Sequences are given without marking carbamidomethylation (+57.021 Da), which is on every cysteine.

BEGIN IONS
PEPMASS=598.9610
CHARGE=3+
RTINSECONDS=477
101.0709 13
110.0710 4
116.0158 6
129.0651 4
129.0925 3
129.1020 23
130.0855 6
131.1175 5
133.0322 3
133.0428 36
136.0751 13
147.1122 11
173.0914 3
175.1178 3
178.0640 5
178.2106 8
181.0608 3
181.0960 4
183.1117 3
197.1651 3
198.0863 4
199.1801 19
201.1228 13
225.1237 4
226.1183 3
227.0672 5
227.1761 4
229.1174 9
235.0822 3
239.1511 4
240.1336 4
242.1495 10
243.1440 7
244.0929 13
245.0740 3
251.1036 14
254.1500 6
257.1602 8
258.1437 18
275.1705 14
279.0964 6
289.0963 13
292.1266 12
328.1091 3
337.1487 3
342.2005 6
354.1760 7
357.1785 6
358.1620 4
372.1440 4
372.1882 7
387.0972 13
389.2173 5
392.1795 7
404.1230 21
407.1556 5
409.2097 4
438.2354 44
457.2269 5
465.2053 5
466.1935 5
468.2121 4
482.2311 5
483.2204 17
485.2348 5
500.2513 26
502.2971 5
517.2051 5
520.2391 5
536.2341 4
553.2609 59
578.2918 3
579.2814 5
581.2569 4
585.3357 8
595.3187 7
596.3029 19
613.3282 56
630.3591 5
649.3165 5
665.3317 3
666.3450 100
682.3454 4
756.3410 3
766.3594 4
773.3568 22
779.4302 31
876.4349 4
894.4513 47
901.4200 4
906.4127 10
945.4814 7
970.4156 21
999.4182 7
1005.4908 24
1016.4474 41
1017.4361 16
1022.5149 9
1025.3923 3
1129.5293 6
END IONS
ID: KNEQLCQDIIDYQK 99%
Molecular formula: C76H123N21O27S
Calculated mass: 1793.8618 Da
Bond coverage: 12 of 13
Precursor neutral mass: 1793.861 Da
Peak identities:
y1	147.1122
y2	275.1705
y3	438.2354
y4	553.2609
y5	666.3450
y6	779.4302
y7	894.4513
y8	1022.5149
b2	243.1440
b3	372.1882
b4	500.2513
b5	613.3282
b6	773.3568
b7	901.4200
b8	1016.4474
b9	1129.5293
y1-H2O	129.1020
y1-NH3	130.0855
y2-H2O	257.1602
y2-NH3	258.1437
y4-NH3	536.2341
y5-NH3	649.3165
y7-H2O	876.4349
y8-NH3	1005.4908
b2-NH3	226.1183
b3-H2O	354.1760
b4-H2O	482.2311
b4-NH3	483.2204
b5-H2O	595.3187
b5-NH3	596.3029
b6-NH3	756.3410
b8-NH3	999.4182
a5	585.3357
internal-II-CO	199.1801
internal-DI-CO	201.1228
internal-II	227.1761
internal-DI	229.1174
internal-QL	242.1495
internal-NE	244.0929
internal-DY-CO	251.1036
internal-DY	279.0964
internal-CQ	289.0963
internal-YQ	292.1266
internal-DII	342.2005
internal-QDI	357.1785
internal-IDY	392.1795
internal-CQD	404.1230
internal-DYQ	407.1556
internal-DIID	457.2269
internal-NEQL	485.2348
internal-LCQD	517.2051
internal-IDYQ	520.2391
immonium Q	101.0709
immonium C(cam)	133.0428
immonium Y	136.0751

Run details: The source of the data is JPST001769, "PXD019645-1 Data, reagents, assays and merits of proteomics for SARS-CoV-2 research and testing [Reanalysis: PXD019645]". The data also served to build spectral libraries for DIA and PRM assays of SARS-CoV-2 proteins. Protease for the digest: trypsin. For these measurements the instrument was Orbitrap Fusion Lumos.